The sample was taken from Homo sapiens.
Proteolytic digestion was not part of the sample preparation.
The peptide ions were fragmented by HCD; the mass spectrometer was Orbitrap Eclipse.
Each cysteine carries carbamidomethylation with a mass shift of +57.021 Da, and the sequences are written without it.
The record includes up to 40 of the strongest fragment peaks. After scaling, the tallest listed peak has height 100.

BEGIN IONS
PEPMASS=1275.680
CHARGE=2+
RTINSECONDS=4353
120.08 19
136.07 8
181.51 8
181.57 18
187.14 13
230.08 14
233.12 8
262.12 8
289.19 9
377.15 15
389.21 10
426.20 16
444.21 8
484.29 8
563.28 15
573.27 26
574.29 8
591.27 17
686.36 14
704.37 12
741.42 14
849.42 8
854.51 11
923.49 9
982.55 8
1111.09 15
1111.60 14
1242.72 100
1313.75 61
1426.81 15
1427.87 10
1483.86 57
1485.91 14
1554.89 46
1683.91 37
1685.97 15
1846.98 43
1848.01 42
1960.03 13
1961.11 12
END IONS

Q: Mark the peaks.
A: y(4) (389.21); y(7) (741.42); y(8) (854.51); y(11) (1242.72); y(12) (1313.75); y(14) (1483.86); y(15) (1554.89); y(16) (1683.91); y(17) (1846.98); y(21)^2 (1111.09); b(5) (444.21); b(6) (591.27); b(7) (704.37); b(5)-H2O (426.20); b(6)-H2O (573.27); b(7)-H2O (686.36); b(8)-H2O (849.42); a(2) (187.14); a(6) (563.28); internal GGF (262.12); internal DGGF (377.15); Imm-F (120.08); Imm-Y (136.07)

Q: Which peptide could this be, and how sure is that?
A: {"TLDGGFIYEAGLAPYKLRPVAAEV": "99%"}

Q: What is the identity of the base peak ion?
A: The peak at m/z 1242.72 belongs to y(11), i.e. the last 11 residues (PYKLRPVAAEV), charge 1+.

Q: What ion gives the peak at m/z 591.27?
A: The ion observed at m/z 591.27 is b(6). It represents the first 6 residues (TLDGGF), charge 1+.

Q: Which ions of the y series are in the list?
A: y4, y7, y8, y11, y12, y14, y15, y16, y17 and y21.